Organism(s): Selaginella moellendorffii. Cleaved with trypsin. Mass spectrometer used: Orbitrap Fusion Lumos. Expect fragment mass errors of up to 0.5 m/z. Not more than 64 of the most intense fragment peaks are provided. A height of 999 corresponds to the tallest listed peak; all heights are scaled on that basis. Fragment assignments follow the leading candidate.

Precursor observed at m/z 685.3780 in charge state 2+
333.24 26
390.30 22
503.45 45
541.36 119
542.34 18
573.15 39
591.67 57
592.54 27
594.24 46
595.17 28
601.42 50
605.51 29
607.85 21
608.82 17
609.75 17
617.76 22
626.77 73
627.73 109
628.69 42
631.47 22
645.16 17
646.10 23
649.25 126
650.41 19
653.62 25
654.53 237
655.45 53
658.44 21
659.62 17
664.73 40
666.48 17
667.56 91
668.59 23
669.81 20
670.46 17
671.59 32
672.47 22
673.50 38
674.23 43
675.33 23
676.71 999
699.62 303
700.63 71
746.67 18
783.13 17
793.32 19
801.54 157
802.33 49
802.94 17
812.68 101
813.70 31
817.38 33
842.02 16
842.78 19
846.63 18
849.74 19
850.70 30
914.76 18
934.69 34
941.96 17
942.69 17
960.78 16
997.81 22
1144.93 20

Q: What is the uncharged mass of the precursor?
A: The expression (m/z − 1.00728) × 2 evaluates to 1368.741 Da.

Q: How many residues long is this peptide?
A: 12 residues in total.

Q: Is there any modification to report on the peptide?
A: Nope.

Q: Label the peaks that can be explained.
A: 390.30 -> y3 | 503.45 -> y4 | 699.62 -> y6 | 812.68 -> y7 | 997.81 -> y9 | 573.15 -> y10(2+) | 671.59 -> b6 | 541.36 -> b5-NH3 | 653.62 -> b6-H2O | 654.53 -> b6-NH3 | 850.70 -> b8-NH3 | 676.71 -> precursor-H2O(2+) | 542.34 -> b5-NH3 M+1 | 655.45 -> b6-NH3 M+1 | 700.63 -> y6 M+1 | 813.70 -> y7 M+1

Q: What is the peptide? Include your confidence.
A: QPFGQIPVLENK
How sure: 99%